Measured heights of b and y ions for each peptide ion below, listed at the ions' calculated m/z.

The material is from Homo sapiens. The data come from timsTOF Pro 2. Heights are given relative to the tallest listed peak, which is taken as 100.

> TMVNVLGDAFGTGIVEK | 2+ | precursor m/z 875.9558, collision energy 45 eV
332.164;100 [b3]
1093.552;68 [y11]
850.467;60 [y8]
446.207;54 [b4]
375.224;53 [y3]
545.329;46 [y5]
1206.636;45 [y12]
703.398;31 [y7]
1206.582;31 [b12]
830.408;29 [b8]
921.504;28 [y9]
545.275;28 [b5]
488.308;26 [y4]
901.445;21 [b9]
1419.748;18 [y14]
233.095;14 [b2]
1036.531;12 [y10]
658.359;11 [b6]
646.377;8 [y6]

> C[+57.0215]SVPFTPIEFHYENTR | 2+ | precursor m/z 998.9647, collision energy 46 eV
591.260;100 [b5]
819.374;99 [y6]
519.252;95 [y4]
1031.487;81 [b9]
692.307;78 [b6]
248.070;74 [b2]
682.315;72 [y5]
1095.485;72 [y8]
966.443;32 [y7]

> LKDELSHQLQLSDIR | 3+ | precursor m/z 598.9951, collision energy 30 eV
288.203;100 [y2]
777.400;86 [y13++]
490.262;66 [y4]
403.230;59 [y3]
719.886;57 [y12++]
603.346;45 [y5]
596.820;43 [b10++]
972.547;42 [y8]
1109.606;35 [y9]
599.340;29 [b5]
844.489;27 [y7]
686.372;6 [b6]
731.405;6 [y6]

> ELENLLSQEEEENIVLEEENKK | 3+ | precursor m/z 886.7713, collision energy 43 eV
1030.505;100 [y17++]
776.378;97 [y6]
889.463;75 [y7]
712.388;67 [b6]
801.896;64 [y13++]
599.304;60 [b5]
973.963;59 [y16++]
930.447;51 [y15++]
372.177;48 [b3]
389.251;47 [y3]
1208.590;46 [y20++]
988.531;43 [y8]
486.219;42 [b4]
1314.606;41 [b11]
866.418;34 [y14++]
647.336;32 [y5]
1144.069;32 [y19++]
518.293;28 [y4]
737.375;12 [y12++]